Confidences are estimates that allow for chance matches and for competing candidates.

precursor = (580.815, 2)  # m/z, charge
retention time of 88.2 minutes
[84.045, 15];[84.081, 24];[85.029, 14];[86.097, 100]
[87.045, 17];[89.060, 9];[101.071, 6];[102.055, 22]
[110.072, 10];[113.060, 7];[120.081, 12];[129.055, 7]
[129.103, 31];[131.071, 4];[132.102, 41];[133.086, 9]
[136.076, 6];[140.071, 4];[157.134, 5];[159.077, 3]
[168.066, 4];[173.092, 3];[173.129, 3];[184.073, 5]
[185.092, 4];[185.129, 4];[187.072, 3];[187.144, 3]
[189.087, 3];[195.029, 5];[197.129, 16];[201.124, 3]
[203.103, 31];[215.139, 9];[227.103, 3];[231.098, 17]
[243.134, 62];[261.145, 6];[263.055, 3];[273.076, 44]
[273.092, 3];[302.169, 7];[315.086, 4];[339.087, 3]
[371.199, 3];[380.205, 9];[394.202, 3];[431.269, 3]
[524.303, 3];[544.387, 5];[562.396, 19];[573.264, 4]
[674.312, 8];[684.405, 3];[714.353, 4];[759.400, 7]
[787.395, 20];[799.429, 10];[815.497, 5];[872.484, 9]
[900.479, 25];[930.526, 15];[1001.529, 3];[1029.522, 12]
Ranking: {"TEDARTILEL": "99%"}
Modifications: none; Share of listed intensity explained: 58%; From protein: RNA exonuclease 5 (REXO5, Q96IC2); Taxon: Homo sapiens; Observed mass: 1159.615 Da; Order not fixed by the main ion series: T1-E2, A4-R5
Peak identities:
84.045  Imm-E-H2O
86.097  Imm-L/I
102.055  Imm-E
132.102  y1
159.077  int DA-CO
187.072  int DA
187.144  int TI-CO
197.129  int TI-H2O
203.103  a2
215.139  int TI
231.098  b2
243.134  y2-H2O
261.145  y2
394.202  b7++
573.264  b5
674.312  b6
759.400  a7
787.395  b7
815.497  y7
872.484  a8
900.479  b8
930.526  y8
1001.529  a9
1029.522  b9

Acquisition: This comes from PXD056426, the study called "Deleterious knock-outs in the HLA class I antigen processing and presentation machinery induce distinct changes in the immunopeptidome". Taxonomy: Homo sapiens. The sample: strain: HAP1; material: cultured cells; extract: HLA class I immunopeptides (W6/32 immunoprecipitation). Keep in mind that nobody digested this sample with a protease before measuring it. Setup: Q Exactive HF, HCD.